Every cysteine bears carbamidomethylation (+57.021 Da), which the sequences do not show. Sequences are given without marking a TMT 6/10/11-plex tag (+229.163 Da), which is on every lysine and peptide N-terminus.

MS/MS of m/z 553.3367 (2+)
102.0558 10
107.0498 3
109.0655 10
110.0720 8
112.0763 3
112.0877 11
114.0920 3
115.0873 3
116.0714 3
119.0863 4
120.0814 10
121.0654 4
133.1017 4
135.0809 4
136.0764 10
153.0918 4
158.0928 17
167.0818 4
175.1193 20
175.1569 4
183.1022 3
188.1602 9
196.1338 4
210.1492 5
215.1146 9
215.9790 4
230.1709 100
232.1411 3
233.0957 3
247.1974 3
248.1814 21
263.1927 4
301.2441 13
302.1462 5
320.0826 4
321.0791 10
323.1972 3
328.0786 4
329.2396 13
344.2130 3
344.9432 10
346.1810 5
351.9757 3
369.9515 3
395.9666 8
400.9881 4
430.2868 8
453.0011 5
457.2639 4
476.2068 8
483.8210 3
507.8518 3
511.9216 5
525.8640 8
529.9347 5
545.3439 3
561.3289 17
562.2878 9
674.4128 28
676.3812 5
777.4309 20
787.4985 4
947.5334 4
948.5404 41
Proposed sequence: VTMLISGR
Probability correct: 0.99
Alternative assignments: nothing close
Modified residues: only the fixed ones
Calculated monoisotopic mass: 1104.6528 Da
Bonds covered: 7 of 7
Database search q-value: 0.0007
Observed mass: 1104.659 Da
Order not fixed by the main ion series: none
What each peak is: {"y1": 175.1193, "y2": 232.1411, "y5": 545.3439, "y6": 676.3812, "y7": 777.4309, "b1": 329.2396, "b2": 430.2868, "b3": 561.3289, "b4": 674.4128, "b5": 787.4985, "y1-NH3": 158.0928, "y2-NH3": 215.1146, "y3-NH3": 302.1462, "a1": 301.2441, "internal TML": 346.1810, "imm. R-NH3": 112.0877, "cleaved tag": 230.1709}

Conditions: Digestion was done with trypsin. The instrument used was Q Exactive HF.